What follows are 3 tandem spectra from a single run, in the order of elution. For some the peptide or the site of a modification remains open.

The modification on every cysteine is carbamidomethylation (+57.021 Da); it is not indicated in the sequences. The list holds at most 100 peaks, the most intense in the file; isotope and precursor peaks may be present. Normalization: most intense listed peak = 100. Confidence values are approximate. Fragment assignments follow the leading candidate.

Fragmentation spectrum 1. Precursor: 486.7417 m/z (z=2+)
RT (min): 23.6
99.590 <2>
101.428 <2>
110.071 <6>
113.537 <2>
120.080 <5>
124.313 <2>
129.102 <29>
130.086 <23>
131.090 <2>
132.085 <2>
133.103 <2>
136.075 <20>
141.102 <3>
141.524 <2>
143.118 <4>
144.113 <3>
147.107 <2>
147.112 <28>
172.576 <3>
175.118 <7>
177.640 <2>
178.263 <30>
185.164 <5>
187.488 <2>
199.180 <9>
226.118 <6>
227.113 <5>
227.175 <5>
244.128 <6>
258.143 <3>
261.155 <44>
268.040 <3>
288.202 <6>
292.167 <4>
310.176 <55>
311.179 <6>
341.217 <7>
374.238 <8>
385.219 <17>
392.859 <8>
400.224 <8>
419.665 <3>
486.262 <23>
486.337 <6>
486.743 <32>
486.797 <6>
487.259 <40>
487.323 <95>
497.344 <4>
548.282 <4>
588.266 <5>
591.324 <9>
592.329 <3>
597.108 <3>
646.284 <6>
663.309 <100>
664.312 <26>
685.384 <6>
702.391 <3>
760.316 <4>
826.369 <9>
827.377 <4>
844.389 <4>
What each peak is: y1 = 147.112 | y2 = 310.176 | y4 = 588.266 | b3 = 385.219 | b4 = 548.282 | b5 = 663.309 | b6 = 826.369 | y1-H2O = 129.102 | y1-NH3 = 130.086 | y2-H2O = 292.167 | b5-NH3 = 646.284 | precursor(2+) = 486.743 | Imm-Y = 136.075 | y1-NH3 isotope = 131.090 | y2 isotope = 311.179 | b5 isotope = 664.312 | b6 isotope = 827.377
Potential peptides: {"RLDYDYK": 0.95}
Mass error: -2.5 ppm
Explained intensity: 47%
Bond coverage: 4 of 6

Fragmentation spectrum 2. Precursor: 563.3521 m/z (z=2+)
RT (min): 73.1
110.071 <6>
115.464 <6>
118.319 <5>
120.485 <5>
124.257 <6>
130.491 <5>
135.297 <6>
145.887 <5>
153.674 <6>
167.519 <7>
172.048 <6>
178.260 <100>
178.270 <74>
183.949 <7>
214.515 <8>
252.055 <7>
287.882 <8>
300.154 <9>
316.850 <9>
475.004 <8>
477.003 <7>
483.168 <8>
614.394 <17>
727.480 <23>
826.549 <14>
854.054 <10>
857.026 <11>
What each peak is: y6 = 614.394 | y7 = 727.480 | y8 = 826.549 | b3 = 300.154
Potential peptides: {"LGEVLALLAAR": 0.90}
Mass error: -1.9 ppm
Explained intensity: 17%
Bond coverage: 3 of 10

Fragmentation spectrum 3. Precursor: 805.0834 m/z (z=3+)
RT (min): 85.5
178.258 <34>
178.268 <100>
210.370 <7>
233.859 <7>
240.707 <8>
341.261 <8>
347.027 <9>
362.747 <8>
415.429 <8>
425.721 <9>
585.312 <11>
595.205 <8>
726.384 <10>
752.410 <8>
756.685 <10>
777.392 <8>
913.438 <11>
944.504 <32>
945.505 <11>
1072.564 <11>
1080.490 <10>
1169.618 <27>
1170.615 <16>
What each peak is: y9 = 944.504 | y11 = 1072.564 | y12 = 1169.618 | y12(2+) = 585.312 | b7 = 913.438 | y9 isotope = 945.505 | y12 isotope = 1170.615
Potential peptides: {"VQEIWQEFLAPGAPSAINLDSK": 0.60}

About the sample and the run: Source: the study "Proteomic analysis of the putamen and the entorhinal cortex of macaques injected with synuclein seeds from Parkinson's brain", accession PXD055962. Baboons were injected in the striatum with small or large alpha-synuclein proteopathic seeds purified from Parkinson's disease brains to study prion-like spreading in primates. Proteomics of the putamen (local) and entorhinal cortex (distant) was performed to assess temporal and spatial responses to seed injection. Putamen and entorhinal cortex patches lysed in RIPA; 5 µg protein short SDS-PAGE, in-gel trypsin digestion, peptide extraction; label-free LC-MS/MS on Orbitrap Fusion Lumos. Experimental condition: organism: Papio (baboon). Peptides were generated by digestion with trypsin. Acquisition details: instrument Orbitrap Fusion Lumos, fragmentation HCD.